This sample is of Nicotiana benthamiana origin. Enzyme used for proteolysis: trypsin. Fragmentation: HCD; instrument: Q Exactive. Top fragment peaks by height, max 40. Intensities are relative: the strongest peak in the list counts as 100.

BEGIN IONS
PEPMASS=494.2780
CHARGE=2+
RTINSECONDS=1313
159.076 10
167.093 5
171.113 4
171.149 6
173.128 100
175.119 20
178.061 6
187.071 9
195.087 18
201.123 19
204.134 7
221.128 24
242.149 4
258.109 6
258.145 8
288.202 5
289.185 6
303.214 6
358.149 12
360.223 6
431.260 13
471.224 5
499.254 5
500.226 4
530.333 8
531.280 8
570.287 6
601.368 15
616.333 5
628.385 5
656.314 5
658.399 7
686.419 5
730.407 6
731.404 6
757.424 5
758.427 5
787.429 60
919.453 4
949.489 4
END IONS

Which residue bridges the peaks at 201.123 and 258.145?
The observed gap, 57.022, agrees with the residue mass of glycine (G), 57.021.

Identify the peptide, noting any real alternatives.
SLGEAVAAAAK
Confidence: almost certain, 99%

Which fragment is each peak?
289.185 is y3, 360.223 is y4, 431.260 is y5, 530.333 is y6, 601.368 is y7, 730.407 is y8, 787.429 is y9, 201.123 is b2, 258.145 is b3, 173.128 is a2, 159.076 is internal GE-CO, 171.113 is internal LG, 187.071 is internal GE, 242.149 is internal AVA, 258.109 is internal GEA

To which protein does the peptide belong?
Leucine aminopeptidase 2, chloroplastic (LOC104241851, A0A1U7Y8G1, Nicotiana sylvestris), residues 168 to 178 (other genes whose proteins hold it: 3).

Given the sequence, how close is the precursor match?
The calculated m/z equals 494.2771; accordingly, the error equals +1.8 ppm.

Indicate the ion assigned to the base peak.
m/z 173.128 is identified as a2, representing the first 2 residues (SL), charge 1+, minus CO.